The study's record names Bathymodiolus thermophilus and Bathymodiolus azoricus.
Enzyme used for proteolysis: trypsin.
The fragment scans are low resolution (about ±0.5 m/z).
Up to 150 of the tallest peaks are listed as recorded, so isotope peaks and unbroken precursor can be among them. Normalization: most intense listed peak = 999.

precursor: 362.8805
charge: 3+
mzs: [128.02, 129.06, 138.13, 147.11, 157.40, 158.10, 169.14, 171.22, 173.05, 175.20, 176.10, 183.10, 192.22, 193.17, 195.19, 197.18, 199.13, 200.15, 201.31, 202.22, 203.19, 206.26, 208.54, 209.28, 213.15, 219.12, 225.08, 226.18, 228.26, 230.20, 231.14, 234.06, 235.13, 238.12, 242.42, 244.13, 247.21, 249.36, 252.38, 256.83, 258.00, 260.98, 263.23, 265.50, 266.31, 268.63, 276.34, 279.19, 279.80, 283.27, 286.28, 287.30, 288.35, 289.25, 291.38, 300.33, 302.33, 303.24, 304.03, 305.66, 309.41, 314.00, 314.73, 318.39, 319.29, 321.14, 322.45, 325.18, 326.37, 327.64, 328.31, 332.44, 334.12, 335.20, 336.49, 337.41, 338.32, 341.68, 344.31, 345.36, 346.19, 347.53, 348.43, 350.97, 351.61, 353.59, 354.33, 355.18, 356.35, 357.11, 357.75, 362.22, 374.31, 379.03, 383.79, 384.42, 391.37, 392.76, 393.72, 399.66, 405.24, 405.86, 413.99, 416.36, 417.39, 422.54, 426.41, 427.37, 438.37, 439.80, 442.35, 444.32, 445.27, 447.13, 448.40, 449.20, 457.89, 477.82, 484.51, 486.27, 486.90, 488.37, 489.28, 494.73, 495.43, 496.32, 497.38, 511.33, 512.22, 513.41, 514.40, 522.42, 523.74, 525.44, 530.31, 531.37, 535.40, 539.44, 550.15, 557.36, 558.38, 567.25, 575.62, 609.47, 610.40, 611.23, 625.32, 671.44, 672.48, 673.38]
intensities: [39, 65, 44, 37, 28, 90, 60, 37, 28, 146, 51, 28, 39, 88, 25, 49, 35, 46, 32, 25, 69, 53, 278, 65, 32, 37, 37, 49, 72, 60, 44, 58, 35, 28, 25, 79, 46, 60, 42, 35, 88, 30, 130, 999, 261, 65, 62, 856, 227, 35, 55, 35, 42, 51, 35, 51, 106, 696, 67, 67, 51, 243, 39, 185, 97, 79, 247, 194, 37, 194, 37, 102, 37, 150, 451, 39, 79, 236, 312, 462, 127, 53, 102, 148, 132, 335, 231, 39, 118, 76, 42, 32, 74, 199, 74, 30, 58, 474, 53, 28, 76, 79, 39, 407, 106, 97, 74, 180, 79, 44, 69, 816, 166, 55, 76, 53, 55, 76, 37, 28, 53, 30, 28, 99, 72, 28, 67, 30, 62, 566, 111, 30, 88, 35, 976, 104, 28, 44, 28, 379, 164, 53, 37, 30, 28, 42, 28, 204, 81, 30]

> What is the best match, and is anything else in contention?
1. NLSELNIKR (98%)

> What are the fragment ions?
158.10 is y1-NH3+ or b3++ | 175.20 is y1+ | 265.50 is y4++ | 279.19 is b5++ | 303.24 is y2+ | 322.45 is y5++ | 336.49 is b6++ | 392.76 is b7++ | 416.36 is y3+ | 417.39 is y3+ M+1 | 444.32 is b4+ | 445.27 is b4+ M+1 | 530.31 is y4+ | 531.37 is y4+ M+1 | 557.36 is b5+ | 558.38 is b5+ M+1 | 671.44 is b6+ | 672.48 is b6+ M+1

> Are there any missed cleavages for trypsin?
Missed after K8; count 1.

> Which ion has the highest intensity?
m/z 265.50 is identified as y4++, representing the last 4 residues (NIKR), charge 2+.